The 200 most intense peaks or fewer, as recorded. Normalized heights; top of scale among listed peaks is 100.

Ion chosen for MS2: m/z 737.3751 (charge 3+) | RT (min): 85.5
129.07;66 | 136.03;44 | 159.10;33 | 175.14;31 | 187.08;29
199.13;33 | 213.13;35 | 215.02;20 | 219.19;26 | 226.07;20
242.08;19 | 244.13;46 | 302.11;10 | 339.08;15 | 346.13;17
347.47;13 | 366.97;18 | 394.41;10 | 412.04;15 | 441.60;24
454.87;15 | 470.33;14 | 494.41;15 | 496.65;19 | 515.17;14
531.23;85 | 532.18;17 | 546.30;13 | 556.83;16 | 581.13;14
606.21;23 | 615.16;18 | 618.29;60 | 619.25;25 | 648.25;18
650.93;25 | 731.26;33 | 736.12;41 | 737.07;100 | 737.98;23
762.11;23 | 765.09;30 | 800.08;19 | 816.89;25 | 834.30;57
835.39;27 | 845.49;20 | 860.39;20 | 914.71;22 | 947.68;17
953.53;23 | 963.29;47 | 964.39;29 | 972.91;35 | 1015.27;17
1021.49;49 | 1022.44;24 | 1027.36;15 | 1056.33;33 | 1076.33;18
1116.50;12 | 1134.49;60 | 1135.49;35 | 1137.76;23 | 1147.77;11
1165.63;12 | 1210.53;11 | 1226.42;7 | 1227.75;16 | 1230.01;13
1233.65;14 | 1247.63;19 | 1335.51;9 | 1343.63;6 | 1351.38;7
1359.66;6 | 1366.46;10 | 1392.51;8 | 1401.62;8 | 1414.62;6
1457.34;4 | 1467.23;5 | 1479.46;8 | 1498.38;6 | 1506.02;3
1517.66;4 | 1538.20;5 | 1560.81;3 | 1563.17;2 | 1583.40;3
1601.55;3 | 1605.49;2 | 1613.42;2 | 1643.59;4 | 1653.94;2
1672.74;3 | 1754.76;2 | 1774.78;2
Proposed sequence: IIGVHQEDELLECLSPATSR
Estimated probability: 99%
Lower-ranked matches: none in contention
Modifications: none
Molecular formula: C94H156N26O33S
Theoretical neutral mass: 2209.1049 Da
Matched intensity: 38%
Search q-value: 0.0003
Neutral mass: 2209.103 Da
Peak identities: [(531.23, "y5"), (618.29, "y6"), (1134.49, "b10"), (834.30, "y8"), (1021.49, "b9"), (963.29, "y9"), (1135.49, "b10 M+1"), (731.26, "y7"), (199.13, "a2"), (175.14, "y1"), (964.39, "y9 M+1"), (835.39, "y8 M+1"), (619.25, "y6 M+1"), (650.93, "y12-H2O++"), (1022.44, "b9 M+1"), (914.71, "y16++"), (1247.63, "b11"), (1076.33, "y10"), (648.25, "b6"), (532.18, "y5 M+1"), (346.13, "y3-NH3"), (1116.50, "b10-H2O"), (1479.46, "b13"), (1359.66, "b12-NH3"), (1672.74, "y15-H2O")]

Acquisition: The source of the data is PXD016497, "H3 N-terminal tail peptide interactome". Sample: Xenopus laevis. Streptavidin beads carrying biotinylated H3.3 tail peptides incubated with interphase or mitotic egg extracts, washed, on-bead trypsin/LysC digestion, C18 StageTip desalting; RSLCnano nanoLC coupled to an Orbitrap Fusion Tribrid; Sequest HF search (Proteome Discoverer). Sample conditions: material: egg extract; extract: biotinylated H3.3 N-terminal tail peptide pull-down, streptavidin beads. The proteins had been digested by trypsin. Fragmented by HCD. Fragment masses are of low resolution, good to about 0.5 m/z.